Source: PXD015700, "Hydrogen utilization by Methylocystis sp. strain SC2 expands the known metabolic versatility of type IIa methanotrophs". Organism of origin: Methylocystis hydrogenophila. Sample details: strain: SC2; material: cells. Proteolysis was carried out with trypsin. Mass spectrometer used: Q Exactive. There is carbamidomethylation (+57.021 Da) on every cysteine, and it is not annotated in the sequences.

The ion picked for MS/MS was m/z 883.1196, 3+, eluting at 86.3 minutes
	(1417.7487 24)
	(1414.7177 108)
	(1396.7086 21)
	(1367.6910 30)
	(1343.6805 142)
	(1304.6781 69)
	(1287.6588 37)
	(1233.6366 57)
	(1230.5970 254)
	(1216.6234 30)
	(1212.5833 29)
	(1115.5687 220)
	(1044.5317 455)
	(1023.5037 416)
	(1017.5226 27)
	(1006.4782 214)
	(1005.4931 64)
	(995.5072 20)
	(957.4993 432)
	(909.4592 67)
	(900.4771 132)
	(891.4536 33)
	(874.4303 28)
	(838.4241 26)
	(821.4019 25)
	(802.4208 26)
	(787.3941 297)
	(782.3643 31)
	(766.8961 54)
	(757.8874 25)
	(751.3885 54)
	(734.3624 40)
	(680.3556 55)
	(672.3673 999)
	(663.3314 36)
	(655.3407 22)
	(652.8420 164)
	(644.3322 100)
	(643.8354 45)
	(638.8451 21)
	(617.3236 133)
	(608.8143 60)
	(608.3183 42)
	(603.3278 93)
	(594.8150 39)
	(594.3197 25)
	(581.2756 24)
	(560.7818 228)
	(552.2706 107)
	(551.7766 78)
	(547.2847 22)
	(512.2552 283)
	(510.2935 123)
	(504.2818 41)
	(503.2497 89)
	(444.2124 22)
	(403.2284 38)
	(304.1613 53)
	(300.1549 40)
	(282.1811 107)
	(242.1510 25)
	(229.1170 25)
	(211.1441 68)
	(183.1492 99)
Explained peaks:
183.1492: int PL-CO
211.1441: int PL
229.1170: int LD
242.1510: b2
282.1811: int PLA
300.1549: int ALD
304.1613: y2
403.2284: y3
503.2497: b10-H2O^2
504.2818: y4
510.2935: int PLALD
512.2552: b10^2
551.7766: b11-H2O^2
552.2706: b11-NH3^2
560.7818: b11^2
608.3183: b12-H2O^2
608.8143: b12-NH3^2
617.3236: b12^2
643.8354: b13-H2O^2
644.3322: b13-NH3^2
652.8420: b13^2
655.3407: y6-NH3
663.3314: b6-NH3
672.3673: y6
680.3556: b6
734.3624: b7-NH3
751.3885: b7
757.8874: b15-H2O^2
766.8961: b15^2
787.3941: y7
802.4208: b16^2
821.4019: b8-NH3
838.4241: b8
891.4536: b9-H2O
900.4771: y8
909.4592: b9
957.4993: y9
995.5072: a10
1005.4931: b10-H2O
1006.4782: b10-NH3
1023.5037: b10
1044.5317: y10
1115.5687: y11
1212.5833: y12-H2O
1216.6234: b12-NH3
1230.5970: y12
1233.6366: b12
1287.6588: b13-NH3
1304.6781: b13
1343.6805: y13
1396.7086: y14-H2O
1414.7177: y14
1417.7487: b14
Top hit: QLAMHVASANPLALDASGLDPATVER
Match confidence: 0.99
Competing matches: none in contention
Formula: C113H187N33O38S; Calculated monoisotopic mass: 2646.3435 Da; Protein match: Elongation factor Ts (tsf, A0ABX6EFK5); Location: 188-213